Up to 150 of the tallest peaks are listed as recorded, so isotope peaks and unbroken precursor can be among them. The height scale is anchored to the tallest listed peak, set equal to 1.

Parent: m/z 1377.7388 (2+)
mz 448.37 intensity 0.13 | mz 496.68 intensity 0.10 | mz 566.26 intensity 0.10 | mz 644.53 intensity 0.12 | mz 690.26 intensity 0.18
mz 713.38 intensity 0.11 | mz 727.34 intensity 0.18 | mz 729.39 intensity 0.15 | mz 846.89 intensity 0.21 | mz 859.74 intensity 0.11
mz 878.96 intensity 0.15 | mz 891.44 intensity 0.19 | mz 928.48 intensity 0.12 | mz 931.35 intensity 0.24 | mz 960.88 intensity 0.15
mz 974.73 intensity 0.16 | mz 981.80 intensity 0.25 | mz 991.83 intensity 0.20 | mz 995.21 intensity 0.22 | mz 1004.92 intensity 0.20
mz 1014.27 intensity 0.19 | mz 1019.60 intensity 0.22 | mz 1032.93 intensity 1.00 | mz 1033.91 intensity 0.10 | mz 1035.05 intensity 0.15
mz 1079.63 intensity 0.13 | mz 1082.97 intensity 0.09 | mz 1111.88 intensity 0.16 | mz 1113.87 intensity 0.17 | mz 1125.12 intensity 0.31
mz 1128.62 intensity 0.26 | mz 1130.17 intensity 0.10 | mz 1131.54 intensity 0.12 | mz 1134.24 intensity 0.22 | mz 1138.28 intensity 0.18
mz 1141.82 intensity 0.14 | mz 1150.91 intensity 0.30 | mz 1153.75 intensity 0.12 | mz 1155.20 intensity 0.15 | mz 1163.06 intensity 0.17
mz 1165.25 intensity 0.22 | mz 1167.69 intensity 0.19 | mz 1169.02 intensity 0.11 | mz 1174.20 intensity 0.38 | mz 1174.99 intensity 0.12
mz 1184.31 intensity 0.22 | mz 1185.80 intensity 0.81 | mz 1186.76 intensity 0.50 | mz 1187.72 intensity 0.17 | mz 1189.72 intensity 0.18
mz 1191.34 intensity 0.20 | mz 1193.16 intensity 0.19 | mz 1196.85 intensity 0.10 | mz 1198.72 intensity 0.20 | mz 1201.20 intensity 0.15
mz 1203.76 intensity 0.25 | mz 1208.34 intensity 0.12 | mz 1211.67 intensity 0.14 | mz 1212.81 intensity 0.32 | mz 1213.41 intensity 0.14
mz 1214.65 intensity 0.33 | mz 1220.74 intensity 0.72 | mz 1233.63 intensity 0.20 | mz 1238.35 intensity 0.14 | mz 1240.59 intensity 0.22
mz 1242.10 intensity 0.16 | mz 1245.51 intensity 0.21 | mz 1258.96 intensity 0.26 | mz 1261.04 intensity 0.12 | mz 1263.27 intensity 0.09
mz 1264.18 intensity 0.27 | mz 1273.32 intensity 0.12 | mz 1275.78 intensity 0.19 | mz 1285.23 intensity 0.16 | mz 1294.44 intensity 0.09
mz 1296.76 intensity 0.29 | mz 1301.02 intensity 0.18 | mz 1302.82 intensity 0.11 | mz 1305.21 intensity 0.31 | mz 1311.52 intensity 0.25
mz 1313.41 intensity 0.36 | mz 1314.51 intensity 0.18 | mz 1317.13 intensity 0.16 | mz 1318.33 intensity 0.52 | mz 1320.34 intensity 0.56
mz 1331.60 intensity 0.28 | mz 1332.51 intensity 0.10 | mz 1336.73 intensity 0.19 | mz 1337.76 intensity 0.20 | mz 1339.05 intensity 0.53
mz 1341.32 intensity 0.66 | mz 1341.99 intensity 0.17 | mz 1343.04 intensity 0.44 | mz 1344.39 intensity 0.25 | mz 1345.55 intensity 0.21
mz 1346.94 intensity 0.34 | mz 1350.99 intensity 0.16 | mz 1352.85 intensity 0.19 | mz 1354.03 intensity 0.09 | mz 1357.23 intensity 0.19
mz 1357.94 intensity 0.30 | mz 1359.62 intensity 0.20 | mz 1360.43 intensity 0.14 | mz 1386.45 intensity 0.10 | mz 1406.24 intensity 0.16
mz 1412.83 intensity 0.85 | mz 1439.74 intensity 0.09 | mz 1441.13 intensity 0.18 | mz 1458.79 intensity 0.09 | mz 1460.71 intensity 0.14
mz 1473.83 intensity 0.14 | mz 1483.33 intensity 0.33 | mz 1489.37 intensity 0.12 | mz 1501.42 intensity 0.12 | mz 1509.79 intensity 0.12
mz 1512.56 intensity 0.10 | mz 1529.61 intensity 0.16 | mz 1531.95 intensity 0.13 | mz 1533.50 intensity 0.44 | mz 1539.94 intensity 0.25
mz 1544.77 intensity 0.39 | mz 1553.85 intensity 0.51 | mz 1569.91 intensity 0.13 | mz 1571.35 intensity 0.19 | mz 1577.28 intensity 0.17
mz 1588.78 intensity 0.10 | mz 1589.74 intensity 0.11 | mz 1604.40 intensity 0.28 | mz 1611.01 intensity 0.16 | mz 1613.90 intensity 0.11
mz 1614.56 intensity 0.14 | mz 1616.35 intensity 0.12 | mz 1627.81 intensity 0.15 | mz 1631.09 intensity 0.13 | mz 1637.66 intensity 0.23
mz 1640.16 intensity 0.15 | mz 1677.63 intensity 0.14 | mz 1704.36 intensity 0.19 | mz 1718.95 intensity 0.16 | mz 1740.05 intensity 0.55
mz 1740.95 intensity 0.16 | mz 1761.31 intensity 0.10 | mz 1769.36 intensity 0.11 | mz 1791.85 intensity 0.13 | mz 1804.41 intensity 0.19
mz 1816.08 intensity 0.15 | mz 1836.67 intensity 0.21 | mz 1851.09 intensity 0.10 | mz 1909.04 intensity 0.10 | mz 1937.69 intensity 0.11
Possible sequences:
1. QIEGYVPEVEVVNIGTVLQVGDGIAR	0.90
Mods: none
Monoisotopic mass: 2753.4600 Da
Explained intensity: 13%
Neutral mass: 2753.463 Da
Ion assignments:
y14: 1412.83
y12: 1185.80
y17: 1740.05
y12 isotope: 1186.76
b12: 1343.04
y11: 1128.62
b6: 690.26
y17 isotope: 1740.95
y16: 1611.01
b14: 1569.91
y9: 928.48
b13-NH3: 1439.74

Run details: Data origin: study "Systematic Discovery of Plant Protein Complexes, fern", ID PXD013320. The sample was taken from Ceratopteris richardii. Sample conditions: run type: fraction series; material: frond extract; extract: native extract, size exclusion chromatography. Peptides were generated by digestion with trypsin. Data acquired on Orbitrap Fusion. Fragment m/z values are accurate only to about 0.5.